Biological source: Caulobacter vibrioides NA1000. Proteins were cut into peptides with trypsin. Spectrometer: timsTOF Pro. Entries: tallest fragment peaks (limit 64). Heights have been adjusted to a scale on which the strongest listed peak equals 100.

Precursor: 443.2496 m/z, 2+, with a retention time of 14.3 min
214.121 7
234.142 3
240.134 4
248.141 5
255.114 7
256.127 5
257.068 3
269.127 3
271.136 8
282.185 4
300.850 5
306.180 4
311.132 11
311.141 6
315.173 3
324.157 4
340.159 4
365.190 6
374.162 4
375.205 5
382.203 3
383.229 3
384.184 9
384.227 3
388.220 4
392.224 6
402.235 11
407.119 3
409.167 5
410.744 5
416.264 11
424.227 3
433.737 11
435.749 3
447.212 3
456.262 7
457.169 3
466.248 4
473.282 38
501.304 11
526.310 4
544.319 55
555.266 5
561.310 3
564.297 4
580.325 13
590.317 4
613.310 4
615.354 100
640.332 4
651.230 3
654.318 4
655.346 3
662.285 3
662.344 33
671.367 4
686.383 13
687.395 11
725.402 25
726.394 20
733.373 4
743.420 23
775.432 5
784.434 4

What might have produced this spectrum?
AAQAAGLQR
Confidence in the match: 0.99

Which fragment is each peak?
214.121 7 ?
234.142 3 ?
240.134 4 ?
248.141 5 ?
255.114 7 ?
256.127 5 ?
257.068 3 ?
269.127 3 ?
271.136 8 b3
282.185 4 ?
300.850 5 ?
306.180 4 ?
311.132 11 ?
311.141 6 ?
315.173 3 ?
324.157 4 ?
340.159 4 ?
365.190 6 ?
374.162 4 ?
375.205 5 ?
382.203 3 ?
383.229 3 ?
384.184 9 ?
384.227 3 ?
388.220 4 ?
392.224 6 ?
402.235 11 ?
407.119 3 ?
409.167 5 ?
410.744 5 ?
416.264 11 y3
424.227 3 ?
433.737 11 ?
435.749 3 ?
447.212 3 ?
456.262 7 y4-NH3
457.169 3 ?
466.248 4 ?
473.282 38 y4
501.304 11 ?
526.310 4 ?
544.319 55 y5
555.266 5 ?
561.310 3 ?
564.297 4 ?
580.325 13 ?
590.317 4 ?
613.310 4 ?
615.354 100 y6
640.332 4 ?
651.230 3 ?
654.318 4 ?
655.346 3 ?
662.285 3 ?
662.344 33 ?
671.367 4 ?
686.383 13 ?
687.395 11 ?
725.402 25 ?
726.394 20 y7-NH3
733.373 4 ?
743.420 23 y7
775.432 5 ?
784.434 4 ?